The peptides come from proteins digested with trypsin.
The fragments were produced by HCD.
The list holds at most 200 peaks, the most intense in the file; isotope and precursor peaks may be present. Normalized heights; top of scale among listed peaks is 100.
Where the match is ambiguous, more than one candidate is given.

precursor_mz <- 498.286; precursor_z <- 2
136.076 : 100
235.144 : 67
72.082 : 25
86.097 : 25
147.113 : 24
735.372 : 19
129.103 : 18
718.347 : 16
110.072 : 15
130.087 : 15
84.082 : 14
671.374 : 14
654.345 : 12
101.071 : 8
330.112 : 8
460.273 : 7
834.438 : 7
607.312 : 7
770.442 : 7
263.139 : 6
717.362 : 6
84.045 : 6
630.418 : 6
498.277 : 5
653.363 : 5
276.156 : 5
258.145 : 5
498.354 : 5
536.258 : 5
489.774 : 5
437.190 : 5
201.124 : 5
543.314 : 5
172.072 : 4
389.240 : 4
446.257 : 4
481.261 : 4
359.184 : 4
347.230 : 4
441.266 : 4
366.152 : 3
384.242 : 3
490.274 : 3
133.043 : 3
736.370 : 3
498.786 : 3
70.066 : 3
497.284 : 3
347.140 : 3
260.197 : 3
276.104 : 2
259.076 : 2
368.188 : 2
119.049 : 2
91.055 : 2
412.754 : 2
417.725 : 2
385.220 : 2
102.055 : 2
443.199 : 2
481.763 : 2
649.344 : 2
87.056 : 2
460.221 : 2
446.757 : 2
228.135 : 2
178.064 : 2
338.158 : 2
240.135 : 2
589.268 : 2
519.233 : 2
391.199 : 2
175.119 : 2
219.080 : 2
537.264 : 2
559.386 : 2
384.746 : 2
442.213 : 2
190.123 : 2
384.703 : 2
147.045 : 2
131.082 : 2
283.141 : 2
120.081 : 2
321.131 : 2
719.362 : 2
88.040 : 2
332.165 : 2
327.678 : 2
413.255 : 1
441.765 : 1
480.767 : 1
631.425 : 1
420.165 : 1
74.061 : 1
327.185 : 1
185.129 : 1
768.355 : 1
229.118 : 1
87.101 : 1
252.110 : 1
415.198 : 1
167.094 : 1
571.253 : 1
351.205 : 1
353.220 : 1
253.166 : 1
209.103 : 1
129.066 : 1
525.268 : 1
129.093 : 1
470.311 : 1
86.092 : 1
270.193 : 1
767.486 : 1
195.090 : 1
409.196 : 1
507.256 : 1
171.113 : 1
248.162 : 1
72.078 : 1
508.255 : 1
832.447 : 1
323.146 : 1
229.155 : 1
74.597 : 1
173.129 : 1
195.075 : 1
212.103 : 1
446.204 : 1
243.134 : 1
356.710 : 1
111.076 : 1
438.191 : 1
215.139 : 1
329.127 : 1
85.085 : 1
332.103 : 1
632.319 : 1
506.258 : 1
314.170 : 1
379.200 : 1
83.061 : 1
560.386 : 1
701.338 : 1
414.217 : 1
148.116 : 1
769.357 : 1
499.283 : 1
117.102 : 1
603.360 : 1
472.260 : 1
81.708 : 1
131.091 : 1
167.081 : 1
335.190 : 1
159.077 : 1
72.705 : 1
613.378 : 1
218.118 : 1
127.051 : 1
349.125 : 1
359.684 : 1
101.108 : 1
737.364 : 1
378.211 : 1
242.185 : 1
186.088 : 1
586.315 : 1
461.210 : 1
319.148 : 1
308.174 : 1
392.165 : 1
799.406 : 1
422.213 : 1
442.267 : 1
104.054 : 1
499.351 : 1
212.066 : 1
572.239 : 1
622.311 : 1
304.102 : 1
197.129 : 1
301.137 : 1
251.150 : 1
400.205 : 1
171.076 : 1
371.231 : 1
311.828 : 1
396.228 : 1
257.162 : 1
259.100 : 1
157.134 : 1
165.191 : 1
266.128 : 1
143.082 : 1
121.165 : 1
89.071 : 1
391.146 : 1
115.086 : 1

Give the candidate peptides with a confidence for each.
NGGHAVISIK
Estimated confidence: confident, 99%

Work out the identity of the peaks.
72.08 is immonium V | 84.08 is immonium K-17 | 85.09 is immonium K-17+i | 86.10 is immonium L/I | 87.06 is a1 | 87.10 is immonium L/I+i | 101.11 is immonium K | 110.07 is immonium H | 111.08 is immonium H+i | 129.10 is y1-18 | 130.09 is y1-17 | 131.09 is y1-17+i | 147.11 is y1 | 148.12 is y1+i | 172.07 is b2 | 212.07 is b3-17 | 242.19 is y2-18 | 252.11 is GGH internal | 260.20 is y2 | 266.13 is GHA internal | 308.17 is HAV internal | 323.15 is GGHA internal | 338.16 is a4 | 347.23 is y3 | 349.13 is b4-17 | 366.15 is b4 | 371.23 is AVIS internal | 384.24 is y7(2+) | 384.75 is y7(2+)+i | 409.20 is a5 | 412.75 is y8(2+) | 413.26 is y8(2+)+i | 420.17 is b5-17 | 437.19 is b5 | 438.19 is b5+i | 441.27 is y9(2+) | 441.77 is y9(2+)+i | 442.27 is y9(2+)+2i | 489.77 is precursor-17(2+) | 490.27 is precursor-17(2+)+i | 519.23 is b6-17 | 536.26 is b6 | 537.26 is b6+i | 559.39 is y5 | 560.39 is y5+i | 630.42 is y6 | 631.43 is y6+i | 632.32 is b7-17 | 649.34 is b7 | 767.49 is y7
Further peaks fit a co-eluting peptide: YVQM[Oxidation]ALEK, charge 2, m/z 499.25; its peaks: 263.14 is b2 | 276.16 is y2 | 389.24 is y3 | 391.20 is b3 | 607.31 is y5 | 735.37 is y6 | 834.44 is y7